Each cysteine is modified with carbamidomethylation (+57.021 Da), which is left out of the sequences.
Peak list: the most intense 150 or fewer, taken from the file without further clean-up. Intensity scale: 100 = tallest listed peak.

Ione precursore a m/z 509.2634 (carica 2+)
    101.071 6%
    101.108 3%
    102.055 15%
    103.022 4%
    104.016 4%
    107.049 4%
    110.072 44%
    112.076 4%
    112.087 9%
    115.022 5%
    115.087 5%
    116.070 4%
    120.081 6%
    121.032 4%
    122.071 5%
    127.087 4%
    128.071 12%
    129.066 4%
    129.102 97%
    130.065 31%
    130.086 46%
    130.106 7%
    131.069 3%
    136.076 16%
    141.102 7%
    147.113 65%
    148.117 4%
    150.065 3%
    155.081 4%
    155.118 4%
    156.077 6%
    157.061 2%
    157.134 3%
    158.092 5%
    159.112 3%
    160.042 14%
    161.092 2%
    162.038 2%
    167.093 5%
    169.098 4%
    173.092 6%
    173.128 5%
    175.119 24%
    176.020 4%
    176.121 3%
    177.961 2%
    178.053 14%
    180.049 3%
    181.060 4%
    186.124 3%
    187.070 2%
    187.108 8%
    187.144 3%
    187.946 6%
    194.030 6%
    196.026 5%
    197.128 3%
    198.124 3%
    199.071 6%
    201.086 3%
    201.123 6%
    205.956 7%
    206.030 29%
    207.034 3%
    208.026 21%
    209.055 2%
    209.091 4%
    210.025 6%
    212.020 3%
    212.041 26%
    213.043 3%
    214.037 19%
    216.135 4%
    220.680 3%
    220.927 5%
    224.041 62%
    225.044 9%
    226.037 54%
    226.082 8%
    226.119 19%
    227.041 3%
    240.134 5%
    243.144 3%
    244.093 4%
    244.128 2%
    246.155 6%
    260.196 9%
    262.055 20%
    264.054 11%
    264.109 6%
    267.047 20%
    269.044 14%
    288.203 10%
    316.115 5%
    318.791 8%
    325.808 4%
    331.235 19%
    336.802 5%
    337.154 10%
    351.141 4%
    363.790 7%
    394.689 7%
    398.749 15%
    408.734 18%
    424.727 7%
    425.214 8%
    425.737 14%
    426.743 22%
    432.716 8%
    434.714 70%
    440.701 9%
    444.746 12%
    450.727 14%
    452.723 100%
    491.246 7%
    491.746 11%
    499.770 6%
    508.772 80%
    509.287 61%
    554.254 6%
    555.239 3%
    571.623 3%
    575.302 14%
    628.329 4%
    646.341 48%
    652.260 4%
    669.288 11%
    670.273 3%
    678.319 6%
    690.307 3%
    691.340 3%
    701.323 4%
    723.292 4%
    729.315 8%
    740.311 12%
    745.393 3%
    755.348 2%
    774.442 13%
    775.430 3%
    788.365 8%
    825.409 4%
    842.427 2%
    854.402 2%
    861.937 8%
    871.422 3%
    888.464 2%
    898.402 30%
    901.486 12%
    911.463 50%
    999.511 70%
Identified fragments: 147.113 is y(1) +K, 260.196 is y(2) +L, 331.235 is y(3) +A, 575.302 is y(5) +ED, 646.341 is y(6) +A, 774.442 is y(7) +K, 888.464 is y(8) +N, 444.746 is y(8)^2, 244.093 is b(2) +EN, 871.422 is b(8), 129.102 is y(1)-H2O, 130.086 is y(1)-NH3, 628.329 is y(6)-H2O, 226.082 is b(2)-H2O, 425.214 is b(4)-H2O, 554.254 is b(5)-H2O, 555.239 is b(5)-NH3, 669.288 is b(6)-H2O, 670.273 is b(6)-NH3, 740.311 is b(7)-H2O, 854.402 is b(8)-NH3, 102.055 is a(1), 101.108 is immonium K, 130.106 is y(1)-H2O M+1, 148.117 is y(1) M+1
Ranked matches:
1) ENKAEDALK - confident
PTMs: none
Chemical formula: C42H72N12O17
Theoretical neutral mass: 1016.5138 Da
Precursor mass error: -1.6 ppm
Cleavages seen: 7 of 8
Measured neutral mass: 1016.512 Da
Residues whose order the peaks leave open: E5-D6

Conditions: Protein digestion was performed with trypsin. Processing: isotope clusters collapsed and converted to charge 1; other peaks left as measured.